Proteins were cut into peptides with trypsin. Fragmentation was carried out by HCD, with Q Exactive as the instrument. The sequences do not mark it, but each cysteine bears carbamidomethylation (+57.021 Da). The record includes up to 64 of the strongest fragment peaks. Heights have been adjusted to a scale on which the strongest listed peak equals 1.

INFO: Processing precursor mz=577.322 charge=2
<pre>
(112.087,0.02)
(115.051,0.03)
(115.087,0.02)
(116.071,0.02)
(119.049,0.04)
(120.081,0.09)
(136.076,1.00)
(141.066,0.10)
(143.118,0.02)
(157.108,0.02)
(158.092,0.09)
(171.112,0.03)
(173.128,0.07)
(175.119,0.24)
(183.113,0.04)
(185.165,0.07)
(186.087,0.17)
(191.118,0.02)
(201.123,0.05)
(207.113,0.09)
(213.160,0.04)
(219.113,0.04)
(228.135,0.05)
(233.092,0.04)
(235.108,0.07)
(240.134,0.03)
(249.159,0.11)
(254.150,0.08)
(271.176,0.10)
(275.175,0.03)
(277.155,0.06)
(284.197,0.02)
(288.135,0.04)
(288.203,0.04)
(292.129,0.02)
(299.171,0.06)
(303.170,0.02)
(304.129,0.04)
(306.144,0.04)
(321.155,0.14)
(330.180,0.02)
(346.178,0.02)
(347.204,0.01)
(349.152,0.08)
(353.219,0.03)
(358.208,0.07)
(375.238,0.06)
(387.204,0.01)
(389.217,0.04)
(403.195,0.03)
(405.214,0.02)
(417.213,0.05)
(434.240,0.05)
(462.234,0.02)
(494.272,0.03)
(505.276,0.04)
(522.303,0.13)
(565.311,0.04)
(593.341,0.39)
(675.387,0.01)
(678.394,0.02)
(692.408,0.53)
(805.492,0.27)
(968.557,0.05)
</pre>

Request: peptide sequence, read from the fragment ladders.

The uncharged mass of the precursor at m/z 577.322 (2+) is 1152.629 Da.

Start at 19.018 (water plus a proton) and follow the y series from the C-terminus:
y1 175.119: +156.101 = R
y2 288.203: +113.084 = L/I
y3 375.238: +87.035 = S
y4 522.303: +147.065 = F
y5 593.341: +71.038 = A
y6 692.408: +99.067 = V
y7 805.492: +113.084 = L/I
y8 968.557: +163.065 = Y
From the end of the y ladder to the whole peptide (MH+): 185.08 = a gap consistent with A + N, or G + Q

b series from the N-terminal end, starting value H+ (1.007):
b(n) 115.051: +114.044 = perhaps N, or G + G
b(n) 186.087: +71.036 = A
b(n) 349.152: +163.065 = Y
b(n) 462.234: +113.082 = L/I

Putting the steps together: [gap 114.044]AYLVAFSLR. This is not a full sequence. L is written for L/I.

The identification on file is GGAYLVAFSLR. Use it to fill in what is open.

- GG: calculated 114.043, observed 114.044
Total: 1152.629 Da calculated, 1152.629 Da from the precursor.

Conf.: 99%
Ion assignments: Imm-R-NH3 = 112.087; b2 = 115.051; Imm-F = 120.081; Imm-Y = 136.076; int(VA-CO) = 143.118; y1-H2O = 157.108; a3 = 158.092; int(VA) = 171.112; int(SL-CO) = 173.128; y1 = 175.119; int(SL-H2O) = 183.113; int(LV-CO) = 185.165; b3 = 186.087; int(AF-CO) = 191.118; int(SL) = 201.123; int(AY-CO) = 207.113; int(LV) = 213.160; int(AF) = 219.113; int(AY) = 235.108; int(YL-CO) = 249.159; y2-NH3 = 271.176; int(YL) = 277.155; int(LVA) = 284.197; int(AFS-H2O) = 288.135; y2 = 288.203; int(GAY) = 292.129; int(AFS) = 306.144; a4 = 321.155; b4 = 349.152; y3-NH3 = 358.208; y3 = 375.238; int(GAYL) = 405.214; a5 = 434.240; b5 = 462.234; y4-NH3 = 505.276; y4 = 522.303; y5 = 593.341; y6-NH3 = 675.387; y6 = 692.408; y7 = 805.492; y8 = 968.557